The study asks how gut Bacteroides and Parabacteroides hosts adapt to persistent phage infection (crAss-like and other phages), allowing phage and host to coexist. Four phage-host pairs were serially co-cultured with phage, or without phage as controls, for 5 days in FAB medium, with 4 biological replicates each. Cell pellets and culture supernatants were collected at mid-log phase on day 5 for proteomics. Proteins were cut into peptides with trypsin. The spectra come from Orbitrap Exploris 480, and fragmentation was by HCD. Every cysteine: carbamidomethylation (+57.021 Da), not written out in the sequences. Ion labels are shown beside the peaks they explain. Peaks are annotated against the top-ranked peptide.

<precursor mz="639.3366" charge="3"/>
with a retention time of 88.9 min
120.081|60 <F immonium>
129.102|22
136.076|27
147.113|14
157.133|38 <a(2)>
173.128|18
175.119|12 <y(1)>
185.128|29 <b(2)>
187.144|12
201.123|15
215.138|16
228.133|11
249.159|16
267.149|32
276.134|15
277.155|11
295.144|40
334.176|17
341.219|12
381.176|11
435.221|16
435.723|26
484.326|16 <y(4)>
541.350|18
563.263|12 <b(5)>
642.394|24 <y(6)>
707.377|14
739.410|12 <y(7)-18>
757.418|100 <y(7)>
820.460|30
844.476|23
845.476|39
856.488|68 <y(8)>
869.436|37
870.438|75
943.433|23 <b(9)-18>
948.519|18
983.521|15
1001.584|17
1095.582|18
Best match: LAACFPEATVVN(deam)GTPVIR (confidence 90%)
Elemental formula: C85H138N22O26S
Monoisotopic mass: 1914.9873 Da
Precursor error: +0.3 ppm
Observed mass: 1914.988 Da